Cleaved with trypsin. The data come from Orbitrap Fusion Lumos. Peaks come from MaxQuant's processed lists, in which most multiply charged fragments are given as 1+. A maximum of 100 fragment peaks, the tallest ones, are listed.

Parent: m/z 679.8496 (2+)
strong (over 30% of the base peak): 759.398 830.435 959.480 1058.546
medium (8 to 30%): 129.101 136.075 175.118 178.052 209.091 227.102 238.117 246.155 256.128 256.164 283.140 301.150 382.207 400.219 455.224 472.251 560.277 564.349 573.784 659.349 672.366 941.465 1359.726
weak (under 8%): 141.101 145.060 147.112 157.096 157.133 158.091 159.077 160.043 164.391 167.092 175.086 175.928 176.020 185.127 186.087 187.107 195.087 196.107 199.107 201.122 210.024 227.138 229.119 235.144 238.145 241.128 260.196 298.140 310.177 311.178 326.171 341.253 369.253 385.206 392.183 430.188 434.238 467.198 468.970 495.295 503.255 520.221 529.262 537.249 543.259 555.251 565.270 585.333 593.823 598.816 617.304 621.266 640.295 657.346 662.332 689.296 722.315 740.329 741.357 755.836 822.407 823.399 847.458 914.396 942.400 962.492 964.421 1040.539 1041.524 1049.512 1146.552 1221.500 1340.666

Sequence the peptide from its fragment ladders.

The 2+ precursor at m/z 679.8496 corresponds to a neutral mass of 1357.685 Da.

In the y series, reading runs from the C-terminus and begins at water plus a proton (19.018):
y1 175.118: +156.100 = R
y2 246.155: +71.037 = A
y4 472.251: +226.096 = perhaps E + P (order unknown)
y5 585.333: +113.082 = L/I
y6 672.366: +87.033 = S
y7 759.398: +87.032 = S
y8 830.435: +71.037 = A
y9 959.480: +129.045 = E
y10 1058.546: +99.066 = V
The gap from the last y ion to the whole peptide (MH+) is 300.15, which corresponds to a gap (residues unknown)

b series, N-terminal residue first, counted from a proton (1.007):
b 301.150: +300.143 = a gap (residues unknown)
b 400.219: +99.069 = V
b 529.262: +129.043 = E

The steps fix [gap 300.143]VEASSL[gap 226.096]AR, where a mass stands for residues that they leave open. Mass does not tell L from I, so L stands for either.

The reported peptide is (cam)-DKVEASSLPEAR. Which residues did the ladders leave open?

(cam)-DK weighs 300.143, for the gap of 300.143.
PE weighs 226.095, for the gap of 226.096.
Total: 1357.684 Da calculated, 1357.685 Da from the precursor.

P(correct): 0.85
Peak identities: y9 959.480 | y10 1058.546 | y8 830.435 | y7 759.398 | b2 301.150 | y2 246.155 | y1 175.118 | b3 400.219 | b2-18 283.140 | y4 472.251 | y6 672.366 | b3-18 382.207 | int. PE 227.102 | y9-18 941.465 | int. PE-18 209.091 | y4-17 455.224 | y11^2 593.823 | y5 585.333 | b4 529.262 | int. PEA 298.140 | int. PE-28 199.107 | y10-18 1040.539 | int. SSLP 385.206 | int. SL 201.122 | a1 145.060 | y10-17 1041.524 | int. AS 159.077 | int. VE 229.119 | y1-17 158.091